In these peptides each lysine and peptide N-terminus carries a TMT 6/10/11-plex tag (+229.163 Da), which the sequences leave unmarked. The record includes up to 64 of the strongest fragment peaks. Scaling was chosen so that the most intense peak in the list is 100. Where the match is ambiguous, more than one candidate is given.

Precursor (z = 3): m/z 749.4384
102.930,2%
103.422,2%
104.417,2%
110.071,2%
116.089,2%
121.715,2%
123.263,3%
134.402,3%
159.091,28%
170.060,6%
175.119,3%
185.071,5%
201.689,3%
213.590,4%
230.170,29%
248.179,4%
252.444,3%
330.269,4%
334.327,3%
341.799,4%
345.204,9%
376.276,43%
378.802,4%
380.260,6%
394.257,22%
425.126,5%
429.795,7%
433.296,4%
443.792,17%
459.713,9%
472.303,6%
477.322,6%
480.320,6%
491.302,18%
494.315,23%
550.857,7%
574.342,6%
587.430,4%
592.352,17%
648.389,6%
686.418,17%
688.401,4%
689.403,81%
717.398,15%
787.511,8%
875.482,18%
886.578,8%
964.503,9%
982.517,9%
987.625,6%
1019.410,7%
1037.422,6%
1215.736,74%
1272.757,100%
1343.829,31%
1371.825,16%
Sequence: KAEVTLDGVWPTDK
Posterior probability: 0.99
PTMs: only the fixed ones
Precursor mass error: +0.3 ppm
Bond coverage: 12 of 13
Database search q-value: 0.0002
Source protein: Nuclear pore complex protein Nup98-Nup96 (CHRNA10, A0A8C0THN7)
Stretches of unproven order: A2-E3
What each peak is: {"imm. W": 159.091, "cleaved tag": 230.170, "y4(2+)": 345.204, "y1": 376.276, "b3(2+)": 394.257, "b4(2+)": 443.792, "y2": 491.302, "b5(2+)": 494.315, "b6(2+)": 550.857, "y3-H2O": 574.342, "b1": 587.430, "y3": 592.352, "b9(2+)": 686.418, "y4": 689.403, "b3": 787.511, "y5": 875.482, "b4": 886.578, "b5": 987.625, "b7": 1215.736, "b8": 1272.757, "a9": 1343.829, "b9": 1371.825}

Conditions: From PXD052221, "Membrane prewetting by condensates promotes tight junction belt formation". The biological material was derived from Canis lupus familiaris. Sample conditions: strain: MDCK-II. Cleaved with trypsin. The peptides were measured on Orbitrap Fusion Lumos.